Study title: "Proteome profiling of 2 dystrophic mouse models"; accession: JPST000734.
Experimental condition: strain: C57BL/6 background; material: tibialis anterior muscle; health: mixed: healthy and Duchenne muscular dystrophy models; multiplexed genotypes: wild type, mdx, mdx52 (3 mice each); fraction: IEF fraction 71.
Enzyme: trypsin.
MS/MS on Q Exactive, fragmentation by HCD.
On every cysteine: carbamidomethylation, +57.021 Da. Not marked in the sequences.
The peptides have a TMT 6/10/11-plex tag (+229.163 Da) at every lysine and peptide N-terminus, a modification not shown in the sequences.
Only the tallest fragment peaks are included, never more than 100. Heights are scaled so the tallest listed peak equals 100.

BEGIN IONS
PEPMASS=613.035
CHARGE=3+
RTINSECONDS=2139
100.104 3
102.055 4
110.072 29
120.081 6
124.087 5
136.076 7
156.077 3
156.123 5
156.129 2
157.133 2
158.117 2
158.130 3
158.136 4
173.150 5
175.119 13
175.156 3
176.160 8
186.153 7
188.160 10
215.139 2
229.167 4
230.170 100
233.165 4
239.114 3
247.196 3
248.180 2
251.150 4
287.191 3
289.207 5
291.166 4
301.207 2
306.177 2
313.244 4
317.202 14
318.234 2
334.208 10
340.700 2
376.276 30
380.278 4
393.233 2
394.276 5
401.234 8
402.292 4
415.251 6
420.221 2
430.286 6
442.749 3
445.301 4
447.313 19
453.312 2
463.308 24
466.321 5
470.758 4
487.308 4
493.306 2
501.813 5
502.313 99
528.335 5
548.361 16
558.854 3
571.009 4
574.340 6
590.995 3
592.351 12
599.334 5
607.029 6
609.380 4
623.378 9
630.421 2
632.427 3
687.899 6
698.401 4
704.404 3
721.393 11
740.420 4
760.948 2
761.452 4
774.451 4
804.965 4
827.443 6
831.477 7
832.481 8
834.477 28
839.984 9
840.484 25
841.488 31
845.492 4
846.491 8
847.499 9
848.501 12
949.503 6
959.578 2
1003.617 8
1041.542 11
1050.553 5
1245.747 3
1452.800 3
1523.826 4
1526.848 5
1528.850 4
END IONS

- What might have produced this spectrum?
  SLKTDIEESK, 99%

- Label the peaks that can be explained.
  tag ion at 230.17; b5^2 at 502.31; y1 at 376.28; y5 at 834.48; y2 at 463.31; b1 at 317.20; y3 at 592.35; y4 at 721.39; b7^2 at 623.38; b5 at 1003.62; b2 at 430.29; precursor-H2O^3 at 607.03; y3-H2O at 574.34; b8^2 at 687.90; y6 at 949.50; b3^2 at 394.28; a1 at 289.21; y7 at 1050.55; immonium E at 102.06; a2 at 402.29; y2-H2O at 445.30; y8^2 at 704.40; b6^2 at 558.85; b7 at 1245.75; y9^2 at 760.95; b5-H2O^2 at 493.31

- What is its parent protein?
  Homer protein homolog 2 (Homer2, Q9QWW1), residues 307 to 316.

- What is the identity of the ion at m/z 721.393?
  That's y4 at m/z 721.393, in other words the last 4 residues (EESK), charge 1+.

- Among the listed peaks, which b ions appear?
  b1, b2, b3, b5, b6, b7 and b8.

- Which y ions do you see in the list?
  y1, y2, y3, y4, y5, y6, y7, y8 and y9.